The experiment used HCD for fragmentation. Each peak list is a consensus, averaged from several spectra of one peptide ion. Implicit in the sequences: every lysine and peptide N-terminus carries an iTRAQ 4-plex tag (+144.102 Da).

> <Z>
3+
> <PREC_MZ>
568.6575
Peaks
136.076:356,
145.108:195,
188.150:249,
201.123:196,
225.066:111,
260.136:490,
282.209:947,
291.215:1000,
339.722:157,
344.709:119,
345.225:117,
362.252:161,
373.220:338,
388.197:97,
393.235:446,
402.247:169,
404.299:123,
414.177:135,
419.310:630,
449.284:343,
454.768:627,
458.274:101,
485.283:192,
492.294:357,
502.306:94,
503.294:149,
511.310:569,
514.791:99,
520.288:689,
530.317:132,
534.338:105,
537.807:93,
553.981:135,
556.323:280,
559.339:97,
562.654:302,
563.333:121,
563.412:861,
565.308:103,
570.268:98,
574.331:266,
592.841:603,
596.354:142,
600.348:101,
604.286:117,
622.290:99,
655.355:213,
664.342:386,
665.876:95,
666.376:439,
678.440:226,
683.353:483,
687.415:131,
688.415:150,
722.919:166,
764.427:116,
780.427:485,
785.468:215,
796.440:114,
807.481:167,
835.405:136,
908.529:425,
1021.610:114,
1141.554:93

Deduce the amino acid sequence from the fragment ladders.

The precursor m/z of 568.6575 at charge 3+ translates to a neutral mass of 1702.951 Da.

Start at 19.018 (water plus a proton) and follow the y series from the C-terminus:
y1 291.215: +272.197 = K(+144.10)
y2 563.412: +272.197 = K(+144.10)
y3 678.440: +115.028 = D
y4 807.481: +129.041 = E
y5 908.529: +101.048 = T
y6 1021.610: +113.081 = L/I
Final y -> MH+: 682.35 = a gap that this step does not resolve

The b ladder begins at 1.007 (a proton) and is read from the N-terminus:
b1 260.136: +259.129 = D with the terminal +144.10
b2 373.220: +113.084 = L/I
b3 520.288: +147.068 = F
b4 683.353: +163.065 = Y
b5 796.440: +113.087 = L/I
b? 1141.554: +345.114 = a gap that this step does not resolve
Between the last b ion and the whole peptide (MH+ - H2O): 544.39 = tentatively K(+144.10) + K(+144.10)

Match: DIFYITEDKK, calculated mass 1702.951 Da. The mass differences alone cannot distinguish L from I.

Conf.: confident, 99%
Assigned peaks: 136.076 (imm. Y), 145.108 (tag ion), 260.136 (b1), 282.209 (y2^2+), 291.215 (y1), 339.722 (y3^2+), 345.225 (a2), 373.220 (b2), 454.768 (y5^2+), 492.294 (a3), 502.306 (y6-H2O^2+), 511.310 (y6^2+), 520.288 (b3), 562.654 (precursor-H2O^3+), 563.412 (y2), 592.841 (y7^2+), 655.355 (a4), 666.376 (y8^2+), 678.440 (y3), 683.353 (b4), 722.919 (y9^2+), 796.440 (b5), 807.481 (y4), 908.529 (y5), 1021.610 (y6), 1141.554 (b8)